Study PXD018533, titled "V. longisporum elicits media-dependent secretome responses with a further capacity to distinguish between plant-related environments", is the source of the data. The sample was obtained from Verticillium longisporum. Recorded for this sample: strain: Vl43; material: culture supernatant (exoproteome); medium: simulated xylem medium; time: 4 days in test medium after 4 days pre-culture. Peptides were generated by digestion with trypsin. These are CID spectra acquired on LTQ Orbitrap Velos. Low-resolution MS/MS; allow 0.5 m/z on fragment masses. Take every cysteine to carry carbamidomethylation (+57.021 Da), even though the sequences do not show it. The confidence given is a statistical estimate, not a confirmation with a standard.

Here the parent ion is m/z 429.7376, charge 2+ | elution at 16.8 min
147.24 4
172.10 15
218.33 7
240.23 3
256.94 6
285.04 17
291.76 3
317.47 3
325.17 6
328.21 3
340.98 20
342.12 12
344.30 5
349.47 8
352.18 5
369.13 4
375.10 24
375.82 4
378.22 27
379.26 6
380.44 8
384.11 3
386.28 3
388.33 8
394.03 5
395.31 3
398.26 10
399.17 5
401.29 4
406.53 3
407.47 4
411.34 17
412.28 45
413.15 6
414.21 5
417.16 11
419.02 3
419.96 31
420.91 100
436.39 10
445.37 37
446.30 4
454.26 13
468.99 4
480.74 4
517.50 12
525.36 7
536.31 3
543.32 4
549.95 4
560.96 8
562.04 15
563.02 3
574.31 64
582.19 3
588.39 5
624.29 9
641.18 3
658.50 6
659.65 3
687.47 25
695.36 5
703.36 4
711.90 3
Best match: GNLGQ[Deamidated]AVAK (firm, 99%)
Chemical formula: C36H63N11O13
Calculated monoisotopic mass: 857.4607 Da
Matched intensity: 41%
Backbone bonds with an ion: 6 of 8
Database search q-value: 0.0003
Measured neutral mass: 857.461 Da
Order not shown by the fragments: G1-N2, A6-V7
Labelled peaks: 420.91 [prec-H2O++]; 574.31 [y6]; 687.47 [y7]; 285.04 [b3]; 172.10 [b2]; 454.26 [b5-NH3]; 517.50 [y5]; 624.29 [b7-NH3]; 388.33 [y4]; 218.33 [y2]; 525.36 [b6-NH3]; 325.17 [b4-NH3]; 695.36 [b8-NH3]; 147.24 [y1]